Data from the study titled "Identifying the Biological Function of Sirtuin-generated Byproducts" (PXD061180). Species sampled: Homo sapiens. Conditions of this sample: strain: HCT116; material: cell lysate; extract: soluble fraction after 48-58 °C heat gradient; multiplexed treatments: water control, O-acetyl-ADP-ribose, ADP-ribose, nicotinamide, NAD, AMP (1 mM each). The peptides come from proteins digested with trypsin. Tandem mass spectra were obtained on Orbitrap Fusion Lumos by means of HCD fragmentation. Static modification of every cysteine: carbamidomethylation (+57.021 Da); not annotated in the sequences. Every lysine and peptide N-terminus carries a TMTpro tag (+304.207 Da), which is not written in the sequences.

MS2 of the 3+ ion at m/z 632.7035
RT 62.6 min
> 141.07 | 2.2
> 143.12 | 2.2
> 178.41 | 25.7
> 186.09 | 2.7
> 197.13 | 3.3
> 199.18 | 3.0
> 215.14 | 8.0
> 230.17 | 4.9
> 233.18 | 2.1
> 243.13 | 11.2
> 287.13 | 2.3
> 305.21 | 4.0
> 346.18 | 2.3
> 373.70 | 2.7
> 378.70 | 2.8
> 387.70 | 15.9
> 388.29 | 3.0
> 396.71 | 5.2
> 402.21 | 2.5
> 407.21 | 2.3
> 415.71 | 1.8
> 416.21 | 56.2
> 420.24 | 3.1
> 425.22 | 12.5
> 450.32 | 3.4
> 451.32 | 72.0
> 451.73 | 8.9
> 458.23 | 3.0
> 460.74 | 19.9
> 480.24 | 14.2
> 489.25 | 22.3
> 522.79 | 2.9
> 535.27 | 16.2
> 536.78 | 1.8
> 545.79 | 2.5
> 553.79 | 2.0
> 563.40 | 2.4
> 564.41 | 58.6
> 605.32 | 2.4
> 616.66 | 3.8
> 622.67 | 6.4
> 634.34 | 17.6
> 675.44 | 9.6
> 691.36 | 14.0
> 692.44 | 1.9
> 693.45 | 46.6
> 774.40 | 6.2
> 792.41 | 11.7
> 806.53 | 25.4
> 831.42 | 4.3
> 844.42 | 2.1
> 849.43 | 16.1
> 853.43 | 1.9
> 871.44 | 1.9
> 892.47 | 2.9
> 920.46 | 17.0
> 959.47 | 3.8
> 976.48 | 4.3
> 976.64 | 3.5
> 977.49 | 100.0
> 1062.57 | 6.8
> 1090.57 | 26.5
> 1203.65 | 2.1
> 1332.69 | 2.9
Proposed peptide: DDVGTGAGLLEIK
Probability: 99%
Mods: only the fixed ones
Elemental formula: C71[13C]14H144N16[15N]4O27
Theoretical neutral mass: 1895.0861 Da
Mass error: +1.4 ppm
Bonds covered: 12 of 12
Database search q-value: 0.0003
Order taken from the database: none
Peaks accounted for:
> 141.07 | 2.2 ?
> 143.12 | 2.2 ?
> 178.41 | 25.7 ?
> 186.09 | 2.7 GAG internal
> 197.13 | 3.3 ?
> 199.18 | 3.0 ?
> 215.14 | 8.0 LE-CO internal
> 230.17 | 4.9 ?
> 233.18 | 2.1 ?
> 243.13 | 11.2 LE internal
> 287.13 | 2.3 GTGA internal
> 305.21 | 4.0 tag ion
> 346.18 | 2.3 ?
> 373.70 | 2.7 ?
> 378.70 | 2.8 ?
> 387.70 | 15.9 ?
> 388.29 | 3.0 ?
> 396.71 | 5.2 ?
> 402.21 | 2.5 ?
> 407.21 | 2.3 ?
> 415.71 | 1.8 ?
> 416.21 | 56.2 ?
> 420.24 | 3.1 b1
> 425.22 | 12.5 ?
> 450.32 | 3.4 ?
> 451.32 | 72.0 y1
> 451.73 | 8.9 ?
> 458.23 | 3.0 ?
> 460.74 | 19.9 ?
> 480.24 | 14.2 ?
> 489.25 | 22.3 ?
> 522.79 | 2.9 ?
> 535.27 | 16.2 b2
> 536.78 | 1.8 ?
> 545.79 | 2.5 ?
> 553.79 | 2.0 ?
> 563.40 | 2.4 ?
> 564.41 | 58.6 y2
> 605.32 | 2.4 ?
> 616.66 | 3.8 ?
> 622.67 | 6.4 ?
> 634.34 | 17.6 b3
> 675.44 | 9.6 y3-H2O
> 691.36 | 14.0 b4
> 692.44 | 1.9 ?
> 693.45 | 46.6 y3
> 774.40 | 6.2 b5-H2O
> 792.41 | 11.7 b5
> 806.53 | 25.4 y4
> 831.42 | 4.3 b6-H2O
> 844.42 | 2.1 ?
> 849.43 | 16.1 b6
> 853.43 | 1.9 ?
> 871.44 | 1.9 ?
> 892.47 | 2.9 a7
> 920.46 | 17.0 b7
> 959.47 | 3.8 b8-H2O
> 976.48 | 4.3 ?
> 976.64 | 3.5 y6
> 977.49 | 100.0 b8
> 1062.57 | 6.8 a9
> 1090.57 | 26.5 b9
> 1203.65 | 2.1 b10
> 1332.69 | 2.9 b11